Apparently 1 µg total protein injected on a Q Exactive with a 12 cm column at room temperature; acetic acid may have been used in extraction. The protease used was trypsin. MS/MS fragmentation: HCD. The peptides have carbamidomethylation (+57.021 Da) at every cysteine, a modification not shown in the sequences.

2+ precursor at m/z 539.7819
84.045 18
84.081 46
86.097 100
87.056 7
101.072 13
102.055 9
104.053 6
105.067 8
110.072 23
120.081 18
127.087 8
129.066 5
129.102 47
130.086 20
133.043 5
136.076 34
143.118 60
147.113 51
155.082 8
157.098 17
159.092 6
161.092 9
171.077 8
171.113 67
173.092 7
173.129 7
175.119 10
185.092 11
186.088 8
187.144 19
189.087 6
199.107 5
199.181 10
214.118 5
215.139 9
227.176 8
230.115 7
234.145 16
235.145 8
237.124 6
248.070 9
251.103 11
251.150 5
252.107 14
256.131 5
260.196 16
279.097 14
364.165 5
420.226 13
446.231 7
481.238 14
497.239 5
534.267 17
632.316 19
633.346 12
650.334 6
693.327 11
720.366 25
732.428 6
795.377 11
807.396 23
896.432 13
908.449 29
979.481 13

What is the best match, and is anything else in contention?
VATSSVNWSK 99%

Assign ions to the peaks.
m/z 147.113: y1
m/z 234.145: y2
m/z 420.226: y3
m/z 534.267: y4
m/z 633.346: y5
m/z 720.366: y6
m/z 807.396: y7
m/z 908.449: y8
m/z 979.481: y9
m/z 171.113: b2
m/z 446.231: b5
m/z 129.102: y1-H2O
m/z 130.086: y1-NH3
m/z 481.238: y9-H2O²⁺
m/z 143.118: a2
m/z 84.081: imm. K-NH3
m/z 87.056: imm. N
m/z 159.092: imm. W

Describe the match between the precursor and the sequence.
Referenced to the computed m/z of 539.7800, the error is +3.5 ppm.